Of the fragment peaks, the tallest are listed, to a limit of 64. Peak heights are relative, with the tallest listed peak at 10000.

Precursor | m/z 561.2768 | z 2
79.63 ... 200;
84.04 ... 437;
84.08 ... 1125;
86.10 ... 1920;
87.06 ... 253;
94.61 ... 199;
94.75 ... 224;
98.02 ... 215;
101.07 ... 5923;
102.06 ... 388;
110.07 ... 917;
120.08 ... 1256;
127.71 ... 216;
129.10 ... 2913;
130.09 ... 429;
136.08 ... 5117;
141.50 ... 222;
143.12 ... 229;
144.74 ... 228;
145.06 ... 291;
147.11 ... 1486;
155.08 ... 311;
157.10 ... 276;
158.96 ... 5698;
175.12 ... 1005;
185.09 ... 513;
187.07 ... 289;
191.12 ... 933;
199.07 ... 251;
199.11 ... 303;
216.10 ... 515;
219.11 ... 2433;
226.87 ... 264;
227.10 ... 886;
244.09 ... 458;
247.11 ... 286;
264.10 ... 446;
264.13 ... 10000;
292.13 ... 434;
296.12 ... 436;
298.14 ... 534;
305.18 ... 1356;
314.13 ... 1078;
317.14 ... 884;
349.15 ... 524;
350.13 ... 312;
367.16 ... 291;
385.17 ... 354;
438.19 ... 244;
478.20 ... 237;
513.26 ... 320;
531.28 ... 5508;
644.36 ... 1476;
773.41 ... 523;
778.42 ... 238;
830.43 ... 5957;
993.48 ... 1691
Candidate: [+57.0215]-AYGELPESAK (medium, 70%)
Annotation: 84.04 = E-H2O immonium; 84.08 = K-NH3 immonium; 86.10 = L/I immonium; 101.07 = a1; 102.06 = E immonium; 129.10 = y1-H2O; 130.09 = y1-NH3; 136.08 = Y immonium; 147.11 = y1; 187.07 = int. GE; 199.11 = int. PE-CO; 227.10 = int. PE; 264.13 = a2; 292.13 = b2; 305.18 = y3; 314.13 = int. PES; 349.15 = b3; 350.13 = int. YGE; 385.17 = int. PESA; 478.20 = b4; 513.26 = y5-H2O; 531.28 = y5; 644.36 = y6; 773.41 = y7; 830.43 = y8

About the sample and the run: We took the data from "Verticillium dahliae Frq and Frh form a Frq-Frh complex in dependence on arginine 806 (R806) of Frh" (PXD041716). Sample origin: Verticillium dahliae JR2. The sample: strain: JR2; material: mycelium; medium: simulated xylem medium; time: 2 days; extract: GFP pull-down eluate. Protein digestion was performed with trypsin. Spectra were acquired on Q Exactive HF. Where isotope peaks gave a fragment's charge, it was converted to its singly charged m/z.